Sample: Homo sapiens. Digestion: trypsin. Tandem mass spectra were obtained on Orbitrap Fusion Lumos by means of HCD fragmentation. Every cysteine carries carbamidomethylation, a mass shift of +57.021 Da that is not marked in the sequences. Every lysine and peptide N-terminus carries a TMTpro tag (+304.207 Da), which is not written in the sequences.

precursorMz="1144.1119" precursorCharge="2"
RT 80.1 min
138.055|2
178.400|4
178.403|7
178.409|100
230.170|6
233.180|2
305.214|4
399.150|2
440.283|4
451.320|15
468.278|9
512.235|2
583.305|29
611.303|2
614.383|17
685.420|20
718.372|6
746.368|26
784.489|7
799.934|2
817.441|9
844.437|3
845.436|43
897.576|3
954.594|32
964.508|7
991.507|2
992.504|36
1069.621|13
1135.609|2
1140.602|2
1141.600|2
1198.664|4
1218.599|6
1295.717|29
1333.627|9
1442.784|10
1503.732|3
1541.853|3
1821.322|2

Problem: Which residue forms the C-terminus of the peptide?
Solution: Lysine, symbol K.

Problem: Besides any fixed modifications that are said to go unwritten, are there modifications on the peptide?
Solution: Yes, report deamidation on N8.

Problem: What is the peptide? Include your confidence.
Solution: {"YDYVFPEN[+0.9840]GLVAYK": 0.99}

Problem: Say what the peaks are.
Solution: 845.436 b4, 992.504 b5, 954.594 y6, 1295.717 y9, 583.305 b2, 746.368 b3, 685.420 y3, 614.383 y2, 451.320 y1, 1069.621 y7, 1442.784 y10, 817.441 a4, 468.278 b1, 1333.627 b8, 964.508 a5, 784.489 y4, 718.372 a3, 1218.599 b7, 305.214 tag ion, 1198.664 y8, 440.283 a1, 897.576 y5, 1541.853 y11, 1503.732 b10, 611.303 internal PEN[+0.9840]GLV, 399.150 internal PEN[+0.9840]G, 512.235 internal PEN[+0.9840]GL

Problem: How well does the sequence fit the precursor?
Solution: Theory gives m/z 1144.1107; the error is then +1.0 ppm.

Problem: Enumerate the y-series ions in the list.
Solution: y1, y2, y3, y4, y5, y6, y7, y8, y9, y10 and y11.